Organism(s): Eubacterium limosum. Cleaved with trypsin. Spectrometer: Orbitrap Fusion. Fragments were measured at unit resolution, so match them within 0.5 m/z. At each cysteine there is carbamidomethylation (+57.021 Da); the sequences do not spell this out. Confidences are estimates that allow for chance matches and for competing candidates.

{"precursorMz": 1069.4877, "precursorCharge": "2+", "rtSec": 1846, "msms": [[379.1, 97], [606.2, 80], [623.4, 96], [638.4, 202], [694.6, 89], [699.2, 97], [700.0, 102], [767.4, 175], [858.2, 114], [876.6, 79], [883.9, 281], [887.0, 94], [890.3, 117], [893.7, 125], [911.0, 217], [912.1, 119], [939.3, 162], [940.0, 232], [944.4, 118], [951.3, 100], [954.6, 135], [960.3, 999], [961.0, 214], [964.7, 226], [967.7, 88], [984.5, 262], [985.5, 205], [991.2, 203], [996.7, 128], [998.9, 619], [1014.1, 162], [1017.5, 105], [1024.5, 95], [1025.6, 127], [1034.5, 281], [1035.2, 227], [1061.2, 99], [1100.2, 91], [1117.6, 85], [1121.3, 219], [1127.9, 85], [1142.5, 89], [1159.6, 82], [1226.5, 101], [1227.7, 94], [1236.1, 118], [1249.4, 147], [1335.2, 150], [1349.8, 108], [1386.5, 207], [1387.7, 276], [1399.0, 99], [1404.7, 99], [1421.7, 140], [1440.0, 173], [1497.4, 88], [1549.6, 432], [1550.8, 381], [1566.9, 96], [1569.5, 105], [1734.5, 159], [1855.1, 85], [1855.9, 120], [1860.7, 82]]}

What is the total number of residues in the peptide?
Number of residues: 18.

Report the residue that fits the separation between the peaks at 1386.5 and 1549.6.
Taking the difference yields 163.1, in agreement with tyrosine (Y), residue mass 163.1.

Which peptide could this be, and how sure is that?
IFNTIYCELCGEGAPEHK, probability 99%

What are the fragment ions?
- y6, 638.4
- y7, 767.4
- y16^2, 939.3
- y9, 984.5
- y9 13C, 985.5
- b8-NH3, 1024.5
- y11, 1226.5
- y12, 1386.5
- y13, 1549.6
- y16-NH3, 1860.7